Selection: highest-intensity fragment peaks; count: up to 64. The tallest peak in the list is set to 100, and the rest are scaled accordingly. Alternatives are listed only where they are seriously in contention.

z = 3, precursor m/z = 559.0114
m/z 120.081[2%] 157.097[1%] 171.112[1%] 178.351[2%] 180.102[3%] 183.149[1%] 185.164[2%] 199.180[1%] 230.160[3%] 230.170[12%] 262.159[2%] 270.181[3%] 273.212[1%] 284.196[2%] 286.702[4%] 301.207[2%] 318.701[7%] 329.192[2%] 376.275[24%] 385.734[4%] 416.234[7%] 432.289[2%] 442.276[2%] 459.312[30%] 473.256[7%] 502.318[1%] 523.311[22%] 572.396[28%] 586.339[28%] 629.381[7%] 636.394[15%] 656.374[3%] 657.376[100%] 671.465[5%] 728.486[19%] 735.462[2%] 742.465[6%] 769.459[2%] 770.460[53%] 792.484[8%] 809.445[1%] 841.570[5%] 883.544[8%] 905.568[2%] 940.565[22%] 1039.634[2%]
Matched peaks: 376.275 (y1), 523.311 (y2), 262.159 (y2++), 636.394 (y3), 318.701 (y3++), 735.462 (y4), 792.484 (y5), 905.568 (y6), 301.207 (b1), 416.234 (b2), 473.256 (b3), 586.339 (b4), 657.376 (b5), 770.460 (b6), 883.544 (b7), 940.565 (b8), 1039.634 (b9), 459.312 (y2-CH4SO), 230.160 (y2-CH4SO++), 572.396 (y3-CH4SO), 286.702 (y3-CH4SO++), 671.465 (y4-CH4SO), 728.486 (y5-CH4SO), 841.570 (y6-CH4SO), 273.212 (a1), 629.381 (a5), 742.465 (a6), 157.097 (internal-GV), 171.112 (internal-GL), 270.181 (internal-LGV), 284.196 (internal-ILG), 230.170 (intact tag)
Peptide candidates: {"(+229.16)-ADGLAILGVLM(+15.99)K(+229.16)": "high"}
Modifications: a TMT 6/10/11-plex tag on the N-terminus, oxidation on M11 and a TMT 6/10/11-plex tag on K12 | Formula: C70[13C]8H137N15[15N]2O20S | Monoisotopic mass: 1674.0156 Da | Bond coverage: 11 of 11 | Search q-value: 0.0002 | Order not shown by the fragments: none

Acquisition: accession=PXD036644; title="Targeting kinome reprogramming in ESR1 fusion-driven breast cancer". Species in the dataset: Homo sapiens and Mus musculus. The sample: material: patient-derived xenograft tumor; clinical group: ER-positive breast cancer; fraction: 04. Digestion enzyme: trypsin. Note that the data were acquired on LTQ Orbitrap with HCD fragmentation.